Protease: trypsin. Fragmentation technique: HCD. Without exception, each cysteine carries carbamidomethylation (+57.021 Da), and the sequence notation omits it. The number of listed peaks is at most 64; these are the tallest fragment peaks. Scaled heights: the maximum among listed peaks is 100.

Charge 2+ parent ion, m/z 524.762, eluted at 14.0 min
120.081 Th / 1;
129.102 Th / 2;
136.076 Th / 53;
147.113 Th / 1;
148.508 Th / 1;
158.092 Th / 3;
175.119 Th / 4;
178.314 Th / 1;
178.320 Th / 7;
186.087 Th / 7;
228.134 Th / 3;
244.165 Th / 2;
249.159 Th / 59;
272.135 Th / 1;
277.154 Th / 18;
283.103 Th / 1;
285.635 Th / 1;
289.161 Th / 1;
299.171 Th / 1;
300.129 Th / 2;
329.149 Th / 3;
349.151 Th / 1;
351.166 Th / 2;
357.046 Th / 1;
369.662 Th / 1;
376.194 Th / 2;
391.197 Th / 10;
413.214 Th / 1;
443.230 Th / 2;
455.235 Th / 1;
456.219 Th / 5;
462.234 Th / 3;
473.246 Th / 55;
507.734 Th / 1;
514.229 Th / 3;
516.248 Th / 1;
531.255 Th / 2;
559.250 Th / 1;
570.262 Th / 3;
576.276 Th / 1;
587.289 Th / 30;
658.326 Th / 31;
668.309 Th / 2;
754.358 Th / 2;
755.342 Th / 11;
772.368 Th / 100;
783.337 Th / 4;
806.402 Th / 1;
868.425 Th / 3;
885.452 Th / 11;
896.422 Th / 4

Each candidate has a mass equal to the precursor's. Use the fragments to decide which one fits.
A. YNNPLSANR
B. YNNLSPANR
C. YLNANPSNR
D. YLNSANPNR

Best fit: C

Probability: 0.99
Assigned peaks: 136.076 imm Y, 158.092 y(1)-NH3, 175.119 y(1), 186.087 internal NA, 228.134 internal LN, 249.159 a(2), 272.135 y(2)-NH3, 277.154 b(2), 285.635 y(5)-NH3++, 289.161 y(2), 299.171 internal LNA, 300.129 internal NAN, 376.194 y(3), 391.197 b(3), 413.214 internal LNAN, 443.230 y(8)++, 455.235 y(4)-H2O, 456.219 y(4)-NH3, 462.234 b(4), 473.246 y(4), 516.248 p-NH3++, 559.250 b(5)-NH3, 570.262 y(5)-NH3, 576.276 b(5), 587.289 y(5), 658.326 y(6), 754.358 y(7)-H2O, 755.342 y(7)-NH3, 772.368 y(7), 868.425 y(8)-NH3, 885.452 y(8)